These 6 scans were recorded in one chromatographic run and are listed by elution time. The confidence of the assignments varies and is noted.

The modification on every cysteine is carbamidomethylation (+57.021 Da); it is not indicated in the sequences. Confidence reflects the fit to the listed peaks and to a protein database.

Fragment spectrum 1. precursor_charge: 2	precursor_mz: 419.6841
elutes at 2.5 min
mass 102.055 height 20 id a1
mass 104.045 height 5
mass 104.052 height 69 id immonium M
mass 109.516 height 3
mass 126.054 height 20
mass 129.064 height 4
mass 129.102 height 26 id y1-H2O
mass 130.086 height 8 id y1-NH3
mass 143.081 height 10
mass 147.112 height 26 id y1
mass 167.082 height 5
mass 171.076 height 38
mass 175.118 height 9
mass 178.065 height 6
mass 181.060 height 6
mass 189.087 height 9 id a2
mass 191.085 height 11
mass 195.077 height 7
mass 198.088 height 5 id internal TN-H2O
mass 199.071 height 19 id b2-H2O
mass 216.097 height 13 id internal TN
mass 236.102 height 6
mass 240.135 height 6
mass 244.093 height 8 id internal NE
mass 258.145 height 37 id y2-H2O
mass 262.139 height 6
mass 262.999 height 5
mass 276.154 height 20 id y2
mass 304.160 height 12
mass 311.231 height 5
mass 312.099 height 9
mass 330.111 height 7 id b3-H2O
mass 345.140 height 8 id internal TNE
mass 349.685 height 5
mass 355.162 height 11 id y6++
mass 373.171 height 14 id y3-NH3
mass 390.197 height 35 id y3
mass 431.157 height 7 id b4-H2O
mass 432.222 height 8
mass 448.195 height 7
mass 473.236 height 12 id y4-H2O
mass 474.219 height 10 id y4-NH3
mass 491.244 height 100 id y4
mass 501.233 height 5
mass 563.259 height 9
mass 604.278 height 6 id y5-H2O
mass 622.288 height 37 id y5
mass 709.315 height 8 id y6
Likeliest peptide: ESMTNEK
How sure: 98%
Order not shown by the fragments: none

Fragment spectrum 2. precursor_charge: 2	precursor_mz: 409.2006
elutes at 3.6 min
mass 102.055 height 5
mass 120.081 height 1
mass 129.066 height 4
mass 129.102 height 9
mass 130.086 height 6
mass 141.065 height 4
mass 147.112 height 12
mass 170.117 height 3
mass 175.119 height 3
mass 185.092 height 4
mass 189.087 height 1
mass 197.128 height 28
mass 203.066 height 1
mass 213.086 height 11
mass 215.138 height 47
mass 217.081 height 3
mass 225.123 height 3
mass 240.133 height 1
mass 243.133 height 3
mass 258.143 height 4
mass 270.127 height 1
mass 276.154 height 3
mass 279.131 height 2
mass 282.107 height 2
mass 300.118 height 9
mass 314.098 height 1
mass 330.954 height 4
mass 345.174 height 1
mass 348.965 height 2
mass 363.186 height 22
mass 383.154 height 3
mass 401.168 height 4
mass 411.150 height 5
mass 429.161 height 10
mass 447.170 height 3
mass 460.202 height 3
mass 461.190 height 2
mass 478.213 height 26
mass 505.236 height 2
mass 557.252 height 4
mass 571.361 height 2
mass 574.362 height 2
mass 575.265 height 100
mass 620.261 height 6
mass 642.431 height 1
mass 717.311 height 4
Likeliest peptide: no peptide assigned

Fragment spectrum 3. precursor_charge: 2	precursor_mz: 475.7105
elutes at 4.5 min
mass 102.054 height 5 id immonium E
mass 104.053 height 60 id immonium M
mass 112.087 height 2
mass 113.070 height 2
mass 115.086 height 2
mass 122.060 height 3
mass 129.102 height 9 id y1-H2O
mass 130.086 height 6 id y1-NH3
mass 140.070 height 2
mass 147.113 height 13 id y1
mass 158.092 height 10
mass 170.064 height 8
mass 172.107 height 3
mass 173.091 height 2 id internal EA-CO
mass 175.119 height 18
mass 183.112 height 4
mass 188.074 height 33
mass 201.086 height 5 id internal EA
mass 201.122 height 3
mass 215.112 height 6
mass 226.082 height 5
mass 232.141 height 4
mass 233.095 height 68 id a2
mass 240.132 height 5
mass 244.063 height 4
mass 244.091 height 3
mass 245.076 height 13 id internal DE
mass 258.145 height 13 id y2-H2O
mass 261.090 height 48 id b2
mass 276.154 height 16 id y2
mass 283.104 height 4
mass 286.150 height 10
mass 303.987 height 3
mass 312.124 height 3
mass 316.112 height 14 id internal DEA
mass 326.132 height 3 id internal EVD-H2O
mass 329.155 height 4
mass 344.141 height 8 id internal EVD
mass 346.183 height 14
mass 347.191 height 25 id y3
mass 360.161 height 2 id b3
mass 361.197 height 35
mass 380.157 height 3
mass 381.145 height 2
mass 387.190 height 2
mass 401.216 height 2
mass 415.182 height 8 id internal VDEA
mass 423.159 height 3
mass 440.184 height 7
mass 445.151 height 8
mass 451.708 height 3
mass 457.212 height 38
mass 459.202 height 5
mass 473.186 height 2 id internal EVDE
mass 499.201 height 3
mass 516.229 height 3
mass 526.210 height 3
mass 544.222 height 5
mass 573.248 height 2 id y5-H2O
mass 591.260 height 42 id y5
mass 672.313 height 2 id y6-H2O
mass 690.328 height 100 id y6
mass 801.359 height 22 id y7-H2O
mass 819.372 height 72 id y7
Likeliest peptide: MEVDEAEK
How sure: 85%
Next best: anything else, 15%
Order not shown by the fragments: D4-E5

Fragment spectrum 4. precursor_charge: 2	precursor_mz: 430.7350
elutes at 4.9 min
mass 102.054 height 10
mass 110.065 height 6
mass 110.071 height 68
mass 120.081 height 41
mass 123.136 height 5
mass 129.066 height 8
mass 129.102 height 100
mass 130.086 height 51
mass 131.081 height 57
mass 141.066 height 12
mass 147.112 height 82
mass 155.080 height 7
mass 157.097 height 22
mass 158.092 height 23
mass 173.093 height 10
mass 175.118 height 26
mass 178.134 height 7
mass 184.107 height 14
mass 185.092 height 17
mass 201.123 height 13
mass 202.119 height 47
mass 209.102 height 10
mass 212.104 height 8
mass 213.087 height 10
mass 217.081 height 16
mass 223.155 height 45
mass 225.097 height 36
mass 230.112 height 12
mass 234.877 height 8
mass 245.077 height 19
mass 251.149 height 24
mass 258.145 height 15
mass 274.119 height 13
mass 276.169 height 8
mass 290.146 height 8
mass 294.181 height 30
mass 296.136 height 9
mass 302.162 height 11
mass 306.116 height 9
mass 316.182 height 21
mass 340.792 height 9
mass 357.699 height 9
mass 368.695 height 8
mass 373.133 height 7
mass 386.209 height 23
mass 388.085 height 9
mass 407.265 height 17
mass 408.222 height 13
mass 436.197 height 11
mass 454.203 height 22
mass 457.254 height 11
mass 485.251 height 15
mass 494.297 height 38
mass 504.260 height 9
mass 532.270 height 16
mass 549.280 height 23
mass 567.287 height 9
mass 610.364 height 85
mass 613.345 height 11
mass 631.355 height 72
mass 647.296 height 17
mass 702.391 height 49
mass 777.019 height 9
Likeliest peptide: no confident match

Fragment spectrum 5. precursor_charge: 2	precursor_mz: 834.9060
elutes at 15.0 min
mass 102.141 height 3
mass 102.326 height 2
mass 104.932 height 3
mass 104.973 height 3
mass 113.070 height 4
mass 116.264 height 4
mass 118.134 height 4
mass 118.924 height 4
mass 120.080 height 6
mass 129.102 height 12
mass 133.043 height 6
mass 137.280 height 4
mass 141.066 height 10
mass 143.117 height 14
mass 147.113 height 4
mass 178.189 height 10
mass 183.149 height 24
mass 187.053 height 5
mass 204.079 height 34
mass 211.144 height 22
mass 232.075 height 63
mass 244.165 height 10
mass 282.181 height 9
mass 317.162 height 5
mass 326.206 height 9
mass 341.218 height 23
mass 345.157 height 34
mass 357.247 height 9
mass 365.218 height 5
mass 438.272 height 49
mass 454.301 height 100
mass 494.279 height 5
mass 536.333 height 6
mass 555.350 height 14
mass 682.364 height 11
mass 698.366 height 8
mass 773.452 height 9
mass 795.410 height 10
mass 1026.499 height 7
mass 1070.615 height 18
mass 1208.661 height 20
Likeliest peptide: not identified

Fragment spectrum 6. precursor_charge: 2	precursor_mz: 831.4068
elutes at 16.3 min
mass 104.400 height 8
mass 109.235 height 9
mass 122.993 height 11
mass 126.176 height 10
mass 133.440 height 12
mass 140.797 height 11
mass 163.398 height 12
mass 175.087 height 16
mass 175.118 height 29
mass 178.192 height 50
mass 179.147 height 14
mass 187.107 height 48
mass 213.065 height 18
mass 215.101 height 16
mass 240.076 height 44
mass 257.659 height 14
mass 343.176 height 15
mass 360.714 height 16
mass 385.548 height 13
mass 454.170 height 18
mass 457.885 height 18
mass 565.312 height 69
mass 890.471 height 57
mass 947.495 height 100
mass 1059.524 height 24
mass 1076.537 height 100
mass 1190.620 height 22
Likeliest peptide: unidentified

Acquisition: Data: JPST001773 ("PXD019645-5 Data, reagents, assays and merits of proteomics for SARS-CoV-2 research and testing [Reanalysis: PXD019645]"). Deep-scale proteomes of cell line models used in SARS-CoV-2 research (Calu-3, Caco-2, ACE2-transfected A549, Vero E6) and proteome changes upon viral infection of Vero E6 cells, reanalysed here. enzyme=trypsin. MS/MS acquired on Orbitrap Fusion Lumos.